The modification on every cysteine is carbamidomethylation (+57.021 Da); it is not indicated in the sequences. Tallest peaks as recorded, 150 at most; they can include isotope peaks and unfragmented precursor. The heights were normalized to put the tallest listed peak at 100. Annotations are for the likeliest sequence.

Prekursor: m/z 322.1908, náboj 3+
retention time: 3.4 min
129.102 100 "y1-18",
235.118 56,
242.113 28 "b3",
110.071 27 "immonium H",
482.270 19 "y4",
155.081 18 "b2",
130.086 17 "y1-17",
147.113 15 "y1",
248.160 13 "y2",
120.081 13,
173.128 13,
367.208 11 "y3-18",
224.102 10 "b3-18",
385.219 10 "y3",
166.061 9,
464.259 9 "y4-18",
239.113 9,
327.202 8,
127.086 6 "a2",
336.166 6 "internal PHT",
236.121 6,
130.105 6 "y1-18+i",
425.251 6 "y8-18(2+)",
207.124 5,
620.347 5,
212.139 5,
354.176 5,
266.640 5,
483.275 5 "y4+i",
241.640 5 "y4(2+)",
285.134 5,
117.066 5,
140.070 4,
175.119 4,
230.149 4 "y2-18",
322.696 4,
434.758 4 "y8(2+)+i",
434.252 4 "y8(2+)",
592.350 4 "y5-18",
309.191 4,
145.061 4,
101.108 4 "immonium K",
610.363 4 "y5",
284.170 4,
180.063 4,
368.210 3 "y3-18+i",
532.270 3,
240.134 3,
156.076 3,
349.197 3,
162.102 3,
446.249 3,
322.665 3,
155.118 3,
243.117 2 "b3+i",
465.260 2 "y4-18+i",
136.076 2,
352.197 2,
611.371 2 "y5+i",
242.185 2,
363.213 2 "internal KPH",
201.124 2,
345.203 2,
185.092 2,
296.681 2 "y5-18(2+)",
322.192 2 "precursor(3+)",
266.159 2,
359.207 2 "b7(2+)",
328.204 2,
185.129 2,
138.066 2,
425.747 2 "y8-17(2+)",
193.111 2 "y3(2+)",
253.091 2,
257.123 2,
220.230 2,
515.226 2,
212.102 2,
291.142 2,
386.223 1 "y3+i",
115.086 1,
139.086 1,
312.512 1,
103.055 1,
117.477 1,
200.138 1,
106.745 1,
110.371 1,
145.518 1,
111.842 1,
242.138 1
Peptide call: PGSIKPHTK - 0.99
Mods: none; Molecular formula: C43H73N13O12; Precursor mass error: +0.4 ppm; Backbone bonds with an ion: 8 of 8; Neutral mass: 963.551 Da; Order taken from the database: none

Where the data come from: Proteolytic enzyme: trypsin. Data were collected with HCD fragmentation on Q Exactive.